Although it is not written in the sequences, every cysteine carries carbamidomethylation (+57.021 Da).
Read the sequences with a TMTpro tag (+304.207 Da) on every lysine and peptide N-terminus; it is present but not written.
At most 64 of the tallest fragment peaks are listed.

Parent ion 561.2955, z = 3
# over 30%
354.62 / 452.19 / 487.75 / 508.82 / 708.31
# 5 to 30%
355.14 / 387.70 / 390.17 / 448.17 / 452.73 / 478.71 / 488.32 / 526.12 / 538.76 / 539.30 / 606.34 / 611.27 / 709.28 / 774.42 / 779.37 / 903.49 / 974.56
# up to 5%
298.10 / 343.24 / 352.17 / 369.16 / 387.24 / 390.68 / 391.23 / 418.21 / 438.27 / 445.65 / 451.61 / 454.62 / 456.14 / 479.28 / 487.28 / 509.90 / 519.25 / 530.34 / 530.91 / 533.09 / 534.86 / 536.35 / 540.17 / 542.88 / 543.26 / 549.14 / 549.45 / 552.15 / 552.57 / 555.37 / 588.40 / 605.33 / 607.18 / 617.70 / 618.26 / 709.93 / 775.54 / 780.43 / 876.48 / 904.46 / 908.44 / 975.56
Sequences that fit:
  LTSPAEAPYGSER (confidence 99%)
Molecular formula: C67[13C]7H117N17[15N]2O25
Calculated monoisotopic mass: 1680.8644 Da
Explained intensity: 65%
Bonds covered: 8 of 12
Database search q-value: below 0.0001
Protein's organism: Streptomyces formicae
Neutral mass: 1680.865 Da
Order not shown by the fragments: P4-A5, G10-R13
Assignments: 448.17: y4, 611.27: y5, 708.31: y6, 354.62: y6²⁺, 779.37: y7, 390.17: y7²⁺, 908.44: y8, 454.62: y8²⁺, 538.76: y10²⁺, 418.21: b1, 519.25: b2, 606.34: b3, 774.42: b5, 387.70: b5²⁺, 903.49: b6, 452.19: b6²⁺, 974.56: b7, 487.75: b7²⁺, 536.35: b8²⁺, 588.40: b3-H2O, 478.71: b7-H2O²⁺, 607.18: b3 isotope, 709.28: y6 isotope, 775.54: b5 isotope, 780.43: y7 isotope, 904.46: b6 isotope, 975.56: b7 isotope

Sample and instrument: Species sampled: Streptomyces formicae. Sample conditions: material: whole-cell biomass; medium: SFM agar; time: 5 days growth. Cleaved with trypsin. Run on Orbitrap Eclipse, fragmented with CID. Fragment masses are of low resolution, good to about 0.5 m/z.